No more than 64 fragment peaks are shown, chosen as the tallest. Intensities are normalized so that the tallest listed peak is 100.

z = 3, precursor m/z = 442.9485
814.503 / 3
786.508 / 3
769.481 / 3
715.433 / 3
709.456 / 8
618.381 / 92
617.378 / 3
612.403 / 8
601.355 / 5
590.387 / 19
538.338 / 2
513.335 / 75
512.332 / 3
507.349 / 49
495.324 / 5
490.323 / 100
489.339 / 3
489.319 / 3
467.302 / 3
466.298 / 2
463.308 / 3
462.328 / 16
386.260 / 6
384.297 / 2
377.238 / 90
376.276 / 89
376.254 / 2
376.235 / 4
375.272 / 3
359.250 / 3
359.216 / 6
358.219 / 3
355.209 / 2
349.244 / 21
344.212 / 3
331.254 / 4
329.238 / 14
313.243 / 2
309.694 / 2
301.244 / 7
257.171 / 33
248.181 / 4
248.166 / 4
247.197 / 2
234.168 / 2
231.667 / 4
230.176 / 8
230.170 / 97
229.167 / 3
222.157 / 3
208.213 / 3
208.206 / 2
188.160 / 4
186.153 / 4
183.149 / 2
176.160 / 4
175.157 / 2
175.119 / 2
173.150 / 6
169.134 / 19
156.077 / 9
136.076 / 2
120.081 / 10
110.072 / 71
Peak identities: 376.276 y1 +K(tmt), 513.335 y2 +H, 257.171 y2^2, 612.403 y3 +V, 709.456 y4 +P, 377.238 b1 +(tmt)-F, 490.323 b2 +L, 618.381 b3 +Q, 715.433 b4 +P, 814.503 b5 +V, 359.250 y1-17, 495.324 y2-18, 601.355 b3-17, 349.244 a1, 462.328 a2, 590.387 a3, 786.508 a5, 110.072 imm. H, 120.081 imm. F, 230.170 intact tag
Match: (tmt)-FLQPVHK(tmt)
Certainty: very strong, 99%
Modifications: a TMT 6/10/11-plex tag on the N-terminus and a TMT 6/10/11-plex tag on K7
Share of listed intensity explained: 77%
Cleavages seen: 6 of 6
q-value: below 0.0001
From protein: Protein transport protein Sec23B (SEC23B, Q15437)
Neutral mass: 1325.824 Da
Residues whose order the peaks leave open: none

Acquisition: The sample was taken from Homo sapiens. Sample conditions: run type: fraction series; material: cells; fraction: 7. The proteins were cleaved with trypsin. MS/MS on Q Exactive HF, fragmentation by HCD.